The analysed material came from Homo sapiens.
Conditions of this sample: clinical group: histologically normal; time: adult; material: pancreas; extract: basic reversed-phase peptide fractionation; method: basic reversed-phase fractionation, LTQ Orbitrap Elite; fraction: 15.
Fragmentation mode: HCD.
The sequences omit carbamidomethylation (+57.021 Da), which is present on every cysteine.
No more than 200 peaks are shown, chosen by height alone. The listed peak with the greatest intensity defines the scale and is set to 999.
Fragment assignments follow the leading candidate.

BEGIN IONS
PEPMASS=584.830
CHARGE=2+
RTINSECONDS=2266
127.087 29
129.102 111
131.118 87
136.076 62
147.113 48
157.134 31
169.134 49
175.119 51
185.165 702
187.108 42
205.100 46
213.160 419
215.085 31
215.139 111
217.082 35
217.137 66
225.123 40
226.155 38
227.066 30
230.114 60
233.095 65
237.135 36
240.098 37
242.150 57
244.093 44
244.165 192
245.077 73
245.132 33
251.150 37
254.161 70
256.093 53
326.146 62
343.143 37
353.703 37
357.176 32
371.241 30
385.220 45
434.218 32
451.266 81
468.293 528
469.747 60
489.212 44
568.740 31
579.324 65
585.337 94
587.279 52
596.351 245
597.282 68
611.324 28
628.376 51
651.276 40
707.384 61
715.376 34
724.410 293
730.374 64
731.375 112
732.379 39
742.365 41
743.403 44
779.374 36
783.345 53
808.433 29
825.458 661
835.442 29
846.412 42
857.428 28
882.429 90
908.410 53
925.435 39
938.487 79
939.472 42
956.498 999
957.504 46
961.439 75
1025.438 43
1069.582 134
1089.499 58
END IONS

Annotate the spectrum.
185.17 a2
205.10 internal MT-CO
213.16 b2
215.09 internal MT-H2O
215.14 y2
217.14 internal LM-CO
230.11 internal TQ
233.10 internal MT
245.13 internal LM
254.16 internal PR
371.24 y3
451.27 y4-NH3
468.29 y4
469.75 y8-H2O^2+
489.21 internal MTQQ
579.32 y5-NH3
596.35 y5
707.38 y6-NH3
724.41 y6
808.43 y7-NH3
825.46 y7
938.49 y8-H2O
939.47 y8-NH3
956.50 y8
957.50 y8 13C
1069.58 y9

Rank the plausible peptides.
VLMTQQPRPV, 99%

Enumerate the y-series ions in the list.
y2, y3, y4, y5, y6, y7, y8 and y9.

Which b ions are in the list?
b2.

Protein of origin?
H/ACA ribonucleoprotein complex subunit 3 (NOP10, Q9NPE3), residues 54 to 63.